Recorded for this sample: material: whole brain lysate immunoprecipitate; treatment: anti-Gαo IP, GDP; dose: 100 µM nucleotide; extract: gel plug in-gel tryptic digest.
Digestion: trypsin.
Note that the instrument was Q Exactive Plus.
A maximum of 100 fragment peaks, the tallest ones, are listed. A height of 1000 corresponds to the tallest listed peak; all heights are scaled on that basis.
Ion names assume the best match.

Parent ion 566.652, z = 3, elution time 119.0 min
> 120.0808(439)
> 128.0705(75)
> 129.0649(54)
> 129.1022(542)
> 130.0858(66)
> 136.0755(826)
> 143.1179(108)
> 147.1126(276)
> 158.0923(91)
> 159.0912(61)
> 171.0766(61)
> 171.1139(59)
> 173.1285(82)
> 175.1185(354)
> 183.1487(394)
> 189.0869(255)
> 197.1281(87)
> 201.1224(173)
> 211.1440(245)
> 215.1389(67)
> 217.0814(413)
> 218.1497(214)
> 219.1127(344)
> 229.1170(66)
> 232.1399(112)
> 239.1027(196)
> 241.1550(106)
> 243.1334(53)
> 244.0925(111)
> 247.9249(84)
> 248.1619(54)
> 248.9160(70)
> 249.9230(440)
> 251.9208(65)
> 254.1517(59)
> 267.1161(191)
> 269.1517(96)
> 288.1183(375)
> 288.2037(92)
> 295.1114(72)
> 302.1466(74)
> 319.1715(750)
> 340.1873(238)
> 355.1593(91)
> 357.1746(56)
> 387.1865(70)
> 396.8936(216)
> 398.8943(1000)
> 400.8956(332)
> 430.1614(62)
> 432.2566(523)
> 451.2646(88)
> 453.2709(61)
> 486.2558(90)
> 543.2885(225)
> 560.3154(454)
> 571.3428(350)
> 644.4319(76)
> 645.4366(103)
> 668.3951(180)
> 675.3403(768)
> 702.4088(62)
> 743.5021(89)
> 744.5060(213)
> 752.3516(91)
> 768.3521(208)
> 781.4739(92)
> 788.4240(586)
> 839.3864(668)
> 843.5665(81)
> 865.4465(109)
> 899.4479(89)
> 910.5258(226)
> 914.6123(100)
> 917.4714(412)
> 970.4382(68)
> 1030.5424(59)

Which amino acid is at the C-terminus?
Residue: arginine (R).

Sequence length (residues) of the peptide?
A total of 15 residues.

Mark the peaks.
y6: 675.3403
y3: 319.1715
y7: 788.4240
y4: 432.2566
y5: 560.3154
y8: 917.4714
y1: 175.1185
b5: 571.3428
int PIE: 340.1873
b8: 910.5258
y5-NH3: 543.2885
b6: 668.3951
y2: 232.1399
b7: 781.4739
y1-NH3: 158.0923
y13 3+: 486.2558
y8-H2O: 899.4479
y3-NH3: 302.1466
int LPIE: 453.2709
y9: 1030.5424
int LDQ: 357.1746

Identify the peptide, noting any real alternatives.
IKESLPIELDQLSGR - 0.98